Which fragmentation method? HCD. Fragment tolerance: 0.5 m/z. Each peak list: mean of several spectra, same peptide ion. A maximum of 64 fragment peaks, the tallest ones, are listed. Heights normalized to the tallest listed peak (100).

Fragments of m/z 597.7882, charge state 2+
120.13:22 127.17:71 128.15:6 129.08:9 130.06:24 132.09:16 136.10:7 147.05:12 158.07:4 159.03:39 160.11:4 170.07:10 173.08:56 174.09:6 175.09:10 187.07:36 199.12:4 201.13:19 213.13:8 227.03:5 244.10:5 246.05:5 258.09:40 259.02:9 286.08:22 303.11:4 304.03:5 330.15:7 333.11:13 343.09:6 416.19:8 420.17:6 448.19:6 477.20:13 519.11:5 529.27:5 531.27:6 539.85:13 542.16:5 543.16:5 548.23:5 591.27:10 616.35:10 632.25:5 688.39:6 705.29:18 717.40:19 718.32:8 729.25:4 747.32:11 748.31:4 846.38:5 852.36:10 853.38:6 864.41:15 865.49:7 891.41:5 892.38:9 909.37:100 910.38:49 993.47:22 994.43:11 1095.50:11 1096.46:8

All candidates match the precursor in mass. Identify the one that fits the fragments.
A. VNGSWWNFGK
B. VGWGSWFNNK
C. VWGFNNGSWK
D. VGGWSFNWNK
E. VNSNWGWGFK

VWGFNNGSWK, candidate C. A count of matched b and y ions gives 3 for A, 5 for B, 13 for C, 4 for D and 4 for E.

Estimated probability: 0.99
Identified fragments:
F immonium 120.13
y(1)-H2O 129.08
y(1)-NH3 130.06
y(1) 147.05
W immonium 159.03
a(2) 258.09
b(2) 286.08
y(2) 333.11
b(3) 343.09
y(3) 420.17
y(4) 477.20
y(9)++ 548.23
y(5) 591.27
y(6) 705.29
b(6) 718.32
a(7) 747.32
y(7) 852.36
y(7) isotope 853.38
y(8)-H2O 891.41
y(8)-NH3 892.38
y(8) 909.37
y(8) isotope 910.38
y(9) 1095.50
y(9) isotope 1096.46